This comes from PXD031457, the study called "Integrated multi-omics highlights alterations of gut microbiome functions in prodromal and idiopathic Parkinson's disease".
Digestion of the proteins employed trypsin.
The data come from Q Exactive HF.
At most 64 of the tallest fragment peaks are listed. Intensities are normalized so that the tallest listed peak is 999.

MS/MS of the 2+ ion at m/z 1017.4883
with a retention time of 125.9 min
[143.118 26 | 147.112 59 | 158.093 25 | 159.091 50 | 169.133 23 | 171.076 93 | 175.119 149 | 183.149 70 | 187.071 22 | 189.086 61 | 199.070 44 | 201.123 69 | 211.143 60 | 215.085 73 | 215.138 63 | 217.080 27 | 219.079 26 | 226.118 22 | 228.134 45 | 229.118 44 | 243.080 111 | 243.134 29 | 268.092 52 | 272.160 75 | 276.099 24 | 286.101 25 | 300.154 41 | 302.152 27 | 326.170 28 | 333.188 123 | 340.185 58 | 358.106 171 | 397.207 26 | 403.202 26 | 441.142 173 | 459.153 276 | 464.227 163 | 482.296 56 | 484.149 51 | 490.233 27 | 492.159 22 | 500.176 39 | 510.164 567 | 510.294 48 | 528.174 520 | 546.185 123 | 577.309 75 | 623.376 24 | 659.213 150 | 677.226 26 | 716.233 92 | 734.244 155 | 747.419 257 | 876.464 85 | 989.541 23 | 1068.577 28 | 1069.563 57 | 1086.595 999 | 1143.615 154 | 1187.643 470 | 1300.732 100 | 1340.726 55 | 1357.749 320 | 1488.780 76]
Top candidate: C[+39.9949]VDTSMGLTPLEGLIMGTR 0.75
Annotated peaks:
158.09 → y1-17
171.08 → internal TS-18
175.12 → y1
183.15 → internal PL-28
187.07 → internal EG
189.09 → internal TS
199.07 → internal DT-18
211.14 → internal PL
215.09 → a2
215.14 → internal LT
217.08 → internal DT
219.08 → internal SM
243.08 → b2
243.13 → internal LE
272.16 → internal GLT
276.10 → internal SMG
300.15 → internal LEG
302.15 → internal MGL
333.19 → y3
340.19 → internal PLE
358.11 → b3
397.21 → internal PLEG
403.20 → internal MGLT
441.14 → b4-18
459.15 → b4
464.23 → y4
510.29 → internal PLEGL
528.17 → b5-18
546.19 → b5
577.31 → y5
623.38 → internal PLEGLI
659.21 → b6-18
677.23 → b6
716.23 → b7-18
734.24 → b7
747.42 → y7
876.46 → y8
989.54 → y9
1068.58 → y10-18
1069.56 → y10-17
1086.60 → y10
1187.64 → y11
1300.73 → y12
1340.73 → y13-17
1357.75 → y13
1488.78 → y14